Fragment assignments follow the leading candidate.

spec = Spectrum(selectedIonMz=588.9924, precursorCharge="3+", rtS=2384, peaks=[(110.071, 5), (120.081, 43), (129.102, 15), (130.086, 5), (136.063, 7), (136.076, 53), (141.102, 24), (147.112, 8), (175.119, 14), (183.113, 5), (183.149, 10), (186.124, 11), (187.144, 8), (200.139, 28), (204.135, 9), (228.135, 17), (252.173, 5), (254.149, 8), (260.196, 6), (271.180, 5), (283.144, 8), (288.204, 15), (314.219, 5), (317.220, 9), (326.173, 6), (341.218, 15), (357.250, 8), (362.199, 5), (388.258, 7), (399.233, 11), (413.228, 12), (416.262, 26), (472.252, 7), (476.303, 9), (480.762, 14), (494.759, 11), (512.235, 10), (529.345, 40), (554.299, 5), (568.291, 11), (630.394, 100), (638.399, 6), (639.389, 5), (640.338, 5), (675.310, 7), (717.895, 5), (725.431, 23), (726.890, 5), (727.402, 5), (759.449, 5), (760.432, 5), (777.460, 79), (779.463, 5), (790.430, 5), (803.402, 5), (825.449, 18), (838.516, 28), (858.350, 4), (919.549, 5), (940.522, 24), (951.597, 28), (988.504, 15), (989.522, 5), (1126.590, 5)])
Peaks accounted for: 175.119 is y1 +R; 288.204 is y2 +I; 416.262 is y3 +Q; 529.345 is y4 +L; 630.394 is y5 +T; 777.460 is y6 +F; 940.522 is y7 +Y; 1126.590 is y9 +GE; 790.430 is y13²⁺; 186.124 is b1 +(cam)-K; 314.219 is b2 +K; 639.389 is b5 +PLD; 825.449 is b7 +GE; 413.228 is b7²⁺; 988.504 is b8 +Y; 494.759 is b8²⁺; 568.291 is b9²⁺ +F; 271.180 is y2-NH3; 399.233 is y3-NH3; 759.449 is y6-H2O; 760.432 is y6-NH3; 326.173 is internal PLD; 512.235 is internal PLDGE; 120.081 is imm. F; 136.076 is imm. Y
Proposed peptide: (cam)-KKPLDGEYFTLQIR
Match confidence: 75%
Competing matches: K(cam)KPLDGEYFTLQIR (prob. 10%); something else (prob. 15%)
Too few site-determining ions to place the modification firmly.

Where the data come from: The biological material was derived from Homo sapiens. Conditions of this sample: material: cell lysate affinity pull-down. The proteins were cleaved with trypsin. Mass spectrometer Q Exactive Plus, fragmentation HCD.